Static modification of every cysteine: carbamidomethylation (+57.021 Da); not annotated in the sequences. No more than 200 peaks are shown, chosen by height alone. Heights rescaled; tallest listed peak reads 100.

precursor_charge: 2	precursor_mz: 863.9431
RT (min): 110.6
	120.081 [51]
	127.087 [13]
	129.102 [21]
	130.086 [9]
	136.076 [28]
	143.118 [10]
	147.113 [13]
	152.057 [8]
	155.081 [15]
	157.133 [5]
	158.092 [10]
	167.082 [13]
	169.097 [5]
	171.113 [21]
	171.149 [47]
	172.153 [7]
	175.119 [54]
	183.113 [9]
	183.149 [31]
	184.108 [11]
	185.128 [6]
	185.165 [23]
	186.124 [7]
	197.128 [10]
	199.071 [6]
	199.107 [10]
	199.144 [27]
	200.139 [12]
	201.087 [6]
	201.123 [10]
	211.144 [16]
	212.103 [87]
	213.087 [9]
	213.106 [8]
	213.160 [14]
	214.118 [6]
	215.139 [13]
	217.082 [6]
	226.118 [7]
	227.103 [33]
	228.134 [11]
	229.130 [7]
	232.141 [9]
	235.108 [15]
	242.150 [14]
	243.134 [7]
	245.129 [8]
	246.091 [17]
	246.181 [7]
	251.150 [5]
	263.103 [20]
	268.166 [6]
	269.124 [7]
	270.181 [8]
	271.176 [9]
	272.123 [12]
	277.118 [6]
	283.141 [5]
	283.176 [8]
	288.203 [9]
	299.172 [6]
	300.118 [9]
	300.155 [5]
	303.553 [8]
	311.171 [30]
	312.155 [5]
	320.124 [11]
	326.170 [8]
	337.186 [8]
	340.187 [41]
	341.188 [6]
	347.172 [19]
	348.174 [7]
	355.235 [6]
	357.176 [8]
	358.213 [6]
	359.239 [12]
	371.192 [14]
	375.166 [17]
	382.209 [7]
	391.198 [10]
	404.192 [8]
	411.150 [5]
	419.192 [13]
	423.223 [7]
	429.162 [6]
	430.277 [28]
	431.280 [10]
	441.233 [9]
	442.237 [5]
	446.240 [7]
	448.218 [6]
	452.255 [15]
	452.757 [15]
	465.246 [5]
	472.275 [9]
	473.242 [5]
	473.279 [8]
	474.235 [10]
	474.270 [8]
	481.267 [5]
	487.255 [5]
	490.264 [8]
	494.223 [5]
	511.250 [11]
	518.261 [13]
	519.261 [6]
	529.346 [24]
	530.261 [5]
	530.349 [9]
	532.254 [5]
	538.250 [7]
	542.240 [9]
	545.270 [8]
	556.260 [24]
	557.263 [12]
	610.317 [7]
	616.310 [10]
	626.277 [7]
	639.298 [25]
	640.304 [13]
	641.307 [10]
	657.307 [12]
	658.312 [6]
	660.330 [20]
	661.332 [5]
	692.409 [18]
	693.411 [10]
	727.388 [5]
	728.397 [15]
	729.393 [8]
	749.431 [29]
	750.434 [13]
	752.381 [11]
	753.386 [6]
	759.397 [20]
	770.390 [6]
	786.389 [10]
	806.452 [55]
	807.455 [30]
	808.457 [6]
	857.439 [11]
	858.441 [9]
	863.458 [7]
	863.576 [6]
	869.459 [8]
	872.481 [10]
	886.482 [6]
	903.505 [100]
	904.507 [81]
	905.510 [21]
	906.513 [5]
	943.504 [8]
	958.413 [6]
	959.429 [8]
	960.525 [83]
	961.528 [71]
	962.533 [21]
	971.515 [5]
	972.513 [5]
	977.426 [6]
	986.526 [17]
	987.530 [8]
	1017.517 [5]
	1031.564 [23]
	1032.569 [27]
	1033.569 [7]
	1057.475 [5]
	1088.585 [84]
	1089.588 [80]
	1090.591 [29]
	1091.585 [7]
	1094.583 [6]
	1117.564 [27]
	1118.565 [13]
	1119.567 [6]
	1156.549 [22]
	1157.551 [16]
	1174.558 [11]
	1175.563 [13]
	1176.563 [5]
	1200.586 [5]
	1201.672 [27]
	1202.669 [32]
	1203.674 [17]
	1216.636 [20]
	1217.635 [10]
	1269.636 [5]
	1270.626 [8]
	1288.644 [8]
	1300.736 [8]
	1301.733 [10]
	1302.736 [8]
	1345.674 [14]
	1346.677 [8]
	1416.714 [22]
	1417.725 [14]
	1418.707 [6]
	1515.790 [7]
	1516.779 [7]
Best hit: PNVAEVMNIVGEIEGR - 0.99
Elemental formula: C73H123N21O25S
Monoisotopic mass: 1725.8720 Da
Matched intensity: 16%
Cleavages seen: 12 of 15
Source protein: Ribose-phosphate pyrophosphokinase (prs, P65236)
Residues: 207-222
Species: Staphylococcus aureus
Stretches of unproven order: P1-N2, G11-E12, I13-E14
Annotated peaks: y1-NH3 158.092, y1 175.119, a2 184.108, b2 212.103, b2+i 213.106, y2 232.141, a3 283.176, b3 311.171, b4 382.209, y4 474.270, b5-NH3 494.223, b5 511.250, b6 610.317, y6 660.330, y6+i 661.332, y7 759.397, y8 872.481, y9 986.526, y9+i 987.530, y10 1117.564, y10+i 1118.565, y10+2i 1119.567, y11 1216.636, y11+i 1217.635, y12 1345.674, y12+i 1346.677, y13 1416.714, y13+i 1417.725, y14 1515.790

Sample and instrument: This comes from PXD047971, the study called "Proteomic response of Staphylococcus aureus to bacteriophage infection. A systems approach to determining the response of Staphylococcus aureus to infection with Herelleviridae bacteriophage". The sample analysed here came from Staphylococcus aureus. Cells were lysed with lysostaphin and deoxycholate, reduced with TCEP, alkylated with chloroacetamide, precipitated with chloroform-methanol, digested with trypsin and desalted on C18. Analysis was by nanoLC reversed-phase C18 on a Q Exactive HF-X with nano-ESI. Sample details: strain: SA191REV (sequence type 239); material: cells; medium: LB. Enzyme: trypsin.